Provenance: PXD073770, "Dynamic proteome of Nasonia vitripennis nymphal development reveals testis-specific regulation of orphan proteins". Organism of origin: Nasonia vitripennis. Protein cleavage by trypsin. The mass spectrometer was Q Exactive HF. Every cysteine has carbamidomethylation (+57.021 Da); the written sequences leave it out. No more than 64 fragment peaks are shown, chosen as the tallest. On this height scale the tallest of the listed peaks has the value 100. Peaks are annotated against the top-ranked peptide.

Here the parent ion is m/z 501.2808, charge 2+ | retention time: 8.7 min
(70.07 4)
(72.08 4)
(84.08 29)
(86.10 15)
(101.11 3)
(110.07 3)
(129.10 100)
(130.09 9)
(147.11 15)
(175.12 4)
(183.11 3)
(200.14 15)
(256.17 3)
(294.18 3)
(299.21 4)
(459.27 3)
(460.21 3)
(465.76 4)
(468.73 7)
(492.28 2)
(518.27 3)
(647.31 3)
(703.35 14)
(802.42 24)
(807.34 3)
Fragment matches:
147.11 y1
294.18 y2
703.35 y6
802.42 y7
465.76 y8(2+)
200.14 b2
299.21 b3
129.10 y1-H2O
130.09 y1-NH3
183.11 b2-NH3
492.28 parent-H2O(2+)
72.08 Imm-V
84.08 Imm-K-NH3
101.11 Imm-K
110.07 Imm-H
Putative IDs:
1) AKVNTGHFK: 0.99
Modifications: none
Formula: C45H72N14O12
Calculated mass: 1000.5454 Da
Matched intensity: 83%
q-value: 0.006
Neutral mass: 1000.547 Da
Order taken from the database: N4-H7